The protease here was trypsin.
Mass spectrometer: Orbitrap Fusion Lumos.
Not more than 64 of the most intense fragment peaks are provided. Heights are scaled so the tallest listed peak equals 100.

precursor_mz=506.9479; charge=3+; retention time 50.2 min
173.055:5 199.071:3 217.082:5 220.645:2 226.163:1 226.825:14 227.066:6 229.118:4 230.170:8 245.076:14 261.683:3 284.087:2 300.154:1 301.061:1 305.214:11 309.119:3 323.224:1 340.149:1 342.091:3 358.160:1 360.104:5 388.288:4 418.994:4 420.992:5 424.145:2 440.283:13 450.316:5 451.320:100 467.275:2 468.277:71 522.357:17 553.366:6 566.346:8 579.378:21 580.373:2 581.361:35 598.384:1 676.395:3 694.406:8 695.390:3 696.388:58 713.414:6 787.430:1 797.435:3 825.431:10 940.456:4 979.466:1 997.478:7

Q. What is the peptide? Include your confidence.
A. [+304.2071]-YIDEDGAK[+304.2071] (99%)

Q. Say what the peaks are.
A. 173.055 (internal-DG) | 217.082 (internal-DE-28) | 226.163 (y(1)^2) | 227.066 (internal-DE-18) | 229.118 (internal-ID) | 245.076 (internal-DE) | 261.683 (y(2)^2) | 305.214 (intact tag) | 340.149 (internal-IDE-18) | 342.091 (internal-DED-18) | 358.160 (internal-IDE) | 360.104 (internal-DED) | 440.283 (a(1)) | 451.320 (y(1)) | 468.277 (b(1)) | 522.357 (y(2)) | 553.366 (a(2)) | 579.378 (y(3)) | 581.361 (b(2)) | 676.395 (y(4)-18) | 694.406 (y(4)) | 696.388 (b(3)) | 797.435 (a(4)) | 825.431 (b(4)) | 940.456 (b(5)) | 979.466 (b(6)-18) | 997.478 (b(6))

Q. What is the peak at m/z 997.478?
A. m/z 997.478 is assigned as b(6), that is, the first 6 residues (YIDEDG), charge 1+.